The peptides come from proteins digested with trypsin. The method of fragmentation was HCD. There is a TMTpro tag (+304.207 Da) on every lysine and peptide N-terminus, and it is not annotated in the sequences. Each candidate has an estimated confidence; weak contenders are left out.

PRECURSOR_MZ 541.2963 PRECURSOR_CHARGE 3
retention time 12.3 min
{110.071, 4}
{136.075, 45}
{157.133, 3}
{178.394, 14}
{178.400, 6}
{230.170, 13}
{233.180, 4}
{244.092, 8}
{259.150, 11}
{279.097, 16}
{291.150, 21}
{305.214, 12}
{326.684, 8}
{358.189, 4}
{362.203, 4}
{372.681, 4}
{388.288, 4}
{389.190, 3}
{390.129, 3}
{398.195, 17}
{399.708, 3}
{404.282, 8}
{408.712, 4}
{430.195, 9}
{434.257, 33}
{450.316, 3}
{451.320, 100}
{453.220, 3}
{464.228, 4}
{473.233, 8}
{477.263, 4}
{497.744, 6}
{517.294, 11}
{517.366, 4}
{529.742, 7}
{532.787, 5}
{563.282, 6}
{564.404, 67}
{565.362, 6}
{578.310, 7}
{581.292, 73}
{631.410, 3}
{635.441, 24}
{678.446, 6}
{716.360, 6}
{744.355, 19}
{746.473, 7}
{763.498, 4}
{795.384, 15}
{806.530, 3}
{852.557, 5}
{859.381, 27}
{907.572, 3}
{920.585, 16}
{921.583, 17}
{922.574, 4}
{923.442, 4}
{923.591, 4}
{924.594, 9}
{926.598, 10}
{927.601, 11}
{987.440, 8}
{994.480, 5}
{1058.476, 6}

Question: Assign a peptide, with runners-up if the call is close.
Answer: EM[Oxidation]YDQALK (0.99)

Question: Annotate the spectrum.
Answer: 136.075 [Y immonium], 244.092 [internal DQ], 279.097 [internal YD], 305.214 [tag ion], 434.257 [b1], 451.320 [y1], 517.294 [b2-CH4SO], 563.282 [b2-H2O], 564.404 [y2], 581.292 [b2], 635.441 [y3], 716.360 [a3], 744.355 [b3], 746.473 [y4-NH3], 763.498 [y4], 795.384 [b4-CH4SO], 859.381 [b4], 923.442 [b5-CH4SO], 987.440 [b5], 994.480 [b6-CH4SO], 1058.476 [b6]

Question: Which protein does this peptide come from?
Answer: Meiotic sister-chromatid recombination protein 3 (MSC3, Q05812), residues 459 to 466.

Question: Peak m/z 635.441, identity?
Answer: m/z 635.441 is identified as y3, representing the last 3 residues (ALK), charge 1+.

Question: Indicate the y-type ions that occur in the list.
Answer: y1, y2, y3 and y4.